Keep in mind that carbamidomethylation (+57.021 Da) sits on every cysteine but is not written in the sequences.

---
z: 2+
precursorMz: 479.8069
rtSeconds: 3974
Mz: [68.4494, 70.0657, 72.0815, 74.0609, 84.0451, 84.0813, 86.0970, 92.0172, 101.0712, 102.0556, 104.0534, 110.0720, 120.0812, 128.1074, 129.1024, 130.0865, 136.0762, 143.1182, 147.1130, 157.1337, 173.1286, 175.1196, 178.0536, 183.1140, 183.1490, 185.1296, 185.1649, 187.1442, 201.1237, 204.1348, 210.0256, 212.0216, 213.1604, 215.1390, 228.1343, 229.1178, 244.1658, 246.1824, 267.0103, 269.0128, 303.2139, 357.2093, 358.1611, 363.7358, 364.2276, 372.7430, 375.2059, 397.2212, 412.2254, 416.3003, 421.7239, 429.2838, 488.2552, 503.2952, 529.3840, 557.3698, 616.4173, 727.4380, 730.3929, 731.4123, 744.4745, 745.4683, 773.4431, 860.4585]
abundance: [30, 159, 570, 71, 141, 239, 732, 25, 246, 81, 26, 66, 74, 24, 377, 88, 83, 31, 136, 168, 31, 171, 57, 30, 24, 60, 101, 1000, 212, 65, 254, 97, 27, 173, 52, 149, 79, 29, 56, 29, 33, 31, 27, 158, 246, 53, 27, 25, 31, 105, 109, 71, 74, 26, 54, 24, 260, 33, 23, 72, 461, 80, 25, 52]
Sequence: TIQSILKR
How sure: very strong
Modifications: none
Chemical formula: C42H79N13O12
Theoretical neutral mass: 957.5971 Da
Precursor error: +2.2 ppm
Explained intensity: 55%
Measured neutral mass: 957.599 Da
Residues the ladder does not order: none
Peak labels:
mz,ion
175.1196,y1
303.2139,y2
416.3003,y3
529.3840,y4
616.4173,y5
744.4745,y6
372.7430,y6(2+)
429.2838,y7(2+)
215.1390,b2
363.7358,y6-H2O(2+)
364.2276,y6-NH3(2+)
412.2254,b4-H2O
74.0609,a1
187.1442,a2
173.1286,int(SI-CO)
183.1140,int(SI-H2O)
201.1237,int(SI)
84.0451,imm Q-NH3
84.0813,imm K-NH3
86.0970,imm L/I
101.0712,imm Q

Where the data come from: Biological source: Drosophila melanogaster. Sample conditions: material: whole larvae lysate; extract: anti-Myc immunoprecipitation. Digestion: trypsin. For these measurements the instrument was Q Exactive.